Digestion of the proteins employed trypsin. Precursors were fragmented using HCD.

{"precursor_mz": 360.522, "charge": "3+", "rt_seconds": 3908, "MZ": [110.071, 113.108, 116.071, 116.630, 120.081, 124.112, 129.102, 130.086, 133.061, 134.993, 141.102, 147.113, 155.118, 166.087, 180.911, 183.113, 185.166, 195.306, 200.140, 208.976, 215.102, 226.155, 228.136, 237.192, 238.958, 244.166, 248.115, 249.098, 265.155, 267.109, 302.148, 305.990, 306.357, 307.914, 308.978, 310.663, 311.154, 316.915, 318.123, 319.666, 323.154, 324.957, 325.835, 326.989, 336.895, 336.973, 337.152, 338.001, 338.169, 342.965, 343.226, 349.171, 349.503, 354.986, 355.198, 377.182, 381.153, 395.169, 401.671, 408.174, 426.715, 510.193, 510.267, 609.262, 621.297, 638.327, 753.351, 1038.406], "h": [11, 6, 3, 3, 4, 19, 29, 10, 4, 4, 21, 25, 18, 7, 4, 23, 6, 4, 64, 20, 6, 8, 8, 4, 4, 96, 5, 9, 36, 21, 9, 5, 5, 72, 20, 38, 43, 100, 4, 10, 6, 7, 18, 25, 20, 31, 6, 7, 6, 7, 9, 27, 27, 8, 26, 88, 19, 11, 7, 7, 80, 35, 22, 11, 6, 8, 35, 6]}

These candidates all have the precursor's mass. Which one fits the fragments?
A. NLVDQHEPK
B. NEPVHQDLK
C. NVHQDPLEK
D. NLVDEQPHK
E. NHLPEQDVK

A, NLVDQHEPK.

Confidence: very strong
Assignments: 147.113 (y1) | 244.166 (y2) | 510.267 (y4) | 638.327 (y5) | 319.666 (y5 2+) | 753.351 (y6) | 377.182 (y6 2+) | 426.715 (y7 2+) | 228.136 (b2) | 129.102 (y1-H2O) | 130.086 (y1-NH3) | 226.155 (y2-H2O) | 355.198 (y3-H2O) | 621.297 (y5-NH3) | 310.663 (y5-H2O 2+) | 311.154 (y5-NH3 2+) | 200.140 (a2) | 215.102 (internal-VD) | 249.098 (internal-HE-H2O) | 267.109 (internal-HE) | 381.153 (internal-DQH) | 395.169 (internal-QHE) | 510.193 (internal-DQHE) | 110.071 (imm H)